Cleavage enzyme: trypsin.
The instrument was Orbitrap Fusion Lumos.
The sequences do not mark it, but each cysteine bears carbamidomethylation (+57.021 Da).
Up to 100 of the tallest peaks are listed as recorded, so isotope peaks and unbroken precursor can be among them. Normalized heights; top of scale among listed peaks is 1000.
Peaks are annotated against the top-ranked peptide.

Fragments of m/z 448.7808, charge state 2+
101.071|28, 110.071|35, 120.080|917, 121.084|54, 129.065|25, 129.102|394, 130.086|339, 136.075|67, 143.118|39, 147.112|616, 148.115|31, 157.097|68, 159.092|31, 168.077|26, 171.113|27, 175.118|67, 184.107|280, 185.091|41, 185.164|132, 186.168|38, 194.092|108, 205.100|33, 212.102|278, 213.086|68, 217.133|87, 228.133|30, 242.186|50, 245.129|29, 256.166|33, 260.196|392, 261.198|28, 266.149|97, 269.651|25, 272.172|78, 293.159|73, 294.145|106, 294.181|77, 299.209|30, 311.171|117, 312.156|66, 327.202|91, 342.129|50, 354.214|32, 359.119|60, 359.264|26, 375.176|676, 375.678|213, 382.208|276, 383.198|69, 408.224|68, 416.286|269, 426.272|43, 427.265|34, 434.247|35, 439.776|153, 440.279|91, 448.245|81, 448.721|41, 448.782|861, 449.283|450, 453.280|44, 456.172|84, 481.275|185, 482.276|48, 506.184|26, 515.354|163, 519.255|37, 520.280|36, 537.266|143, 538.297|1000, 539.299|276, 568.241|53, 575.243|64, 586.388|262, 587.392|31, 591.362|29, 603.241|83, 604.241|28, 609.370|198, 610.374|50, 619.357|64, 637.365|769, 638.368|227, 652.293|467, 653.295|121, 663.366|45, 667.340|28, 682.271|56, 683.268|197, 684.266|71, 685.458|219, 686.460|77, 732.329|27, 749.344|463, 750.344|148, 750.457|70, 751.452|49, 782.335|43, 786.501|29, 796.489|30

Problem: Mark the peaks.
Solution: 147.112 = y1 +K, 260.196 = y2 +L, 359.264 = y3 +V, 586.388 = y5 +NI, 311.171 = b3 +[-17.0265]-QAK, 538.297 = b5 +NI, 269.651 = b5 2+, 637.365 = b6 +V, 750.457 = b7 +L, 129.102 = y1-H2O, 130.086 = y1-NH3, 242.186 = y2-H2O, 293.159 = b3-H2O, 294.145 = b3-NH3, 619.357 = b6-H2O, 609.370 = a6, 439.776 = precursor-H2O 2+, 448.782 = precursor 2+, 327.202 = internal NIV, 427.265 = internal AKNI, 101.071 = Imm-Q, 148.115 = y1 13C, 261.198 = y2 13C, 440.279 = precursor-H2O 2+ 13C, 449.283 = precursor 2+ 13C, 539.299 = b5 13C, 587.392 = y5 13C, 610.374 = a6 13C, 638.368 = b6 13C

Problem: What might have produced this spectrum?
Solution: [-17.0265]-QAKNIVLK
How sure: fairly high, 90%

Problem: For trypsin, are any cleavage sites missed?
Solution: n = 1; after K3.

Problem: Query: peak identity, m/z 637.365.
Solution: Peak at m/z 637.365, assigned b6: the first 6 residues (QAKNIV), charge 1+.

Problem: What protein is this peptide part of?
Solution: Transmembrane channel-like protein 3 (TMC3, Q7Z5M5), residues 80 to 87.

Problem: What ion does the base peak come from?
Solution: m/z 538.297 = b5; the first 5 residues (QAKNI), charge 1+.